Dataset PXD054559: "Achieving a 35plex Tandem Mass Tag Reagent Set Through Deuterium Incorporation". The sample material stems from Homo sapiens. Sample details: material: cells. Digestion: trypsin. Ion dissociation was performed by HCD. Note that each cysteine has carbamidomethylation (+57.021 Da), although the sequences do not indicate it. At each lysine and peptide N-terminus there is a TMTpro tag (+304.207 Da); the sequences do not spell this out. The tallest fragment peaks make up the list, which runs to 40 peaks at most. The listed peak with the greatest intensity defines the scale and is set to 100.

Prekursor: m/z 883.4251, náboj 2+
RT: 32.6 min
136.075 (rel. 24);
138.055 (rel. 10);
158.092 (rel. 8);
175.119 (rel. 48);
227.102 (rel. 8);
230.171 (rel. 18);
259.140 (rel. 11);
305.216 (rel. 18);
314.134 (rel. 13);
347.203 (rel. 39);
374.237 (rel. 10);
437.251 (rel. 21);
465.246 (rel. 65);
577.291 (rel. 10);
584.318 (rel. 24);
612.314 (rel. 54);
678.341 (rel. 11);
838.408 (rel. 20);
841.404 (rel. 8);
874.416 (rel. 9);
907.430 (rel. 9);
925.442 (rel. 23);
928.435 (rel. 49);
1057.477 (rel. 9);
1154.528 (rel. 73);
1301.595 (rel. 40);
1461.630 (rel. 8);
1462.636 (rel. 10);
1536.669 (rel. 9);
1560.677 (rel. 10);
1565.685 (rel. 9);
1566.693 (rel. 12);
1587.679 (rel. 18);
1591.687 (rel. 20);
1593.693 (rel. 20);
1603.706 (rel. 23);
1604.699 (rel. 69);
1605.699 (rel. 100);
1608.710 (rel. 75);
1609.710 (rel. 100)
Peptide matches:
- CFPESYTTEATR - confident
Molecular formula: C70[13C]7H117N17[15N]2O26S
Monoisotopic mass: 1764.8313 Da
Precursor error: +2.4 ppm
Bonds covered: 9 of 11
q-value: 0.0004
Order not fixed by the main ion series: T8-E9, A10-T11
Marked peaks: 175.119 y1 | 347.203 y3 | 577.291 y5 | 678.341 y6 | 841.404 y7 | 928.435 y8 | 1057.477 y9 | 1154.528 y10 | 1301.595 y11 | 465.246 b1 | 612.314 b2 | 838.408 b4 | 925.442 b5 | 158.092 y1-NH3 | 259.140 y2-NH3 | 907.430 b5-H2O | 437.251 a1 | 584.318 a2 | 874.416 parent-H2O 2+ | 227.102 internal PE | 314.134 internal PES | 136.075 imm. Y | 305.216 intact tag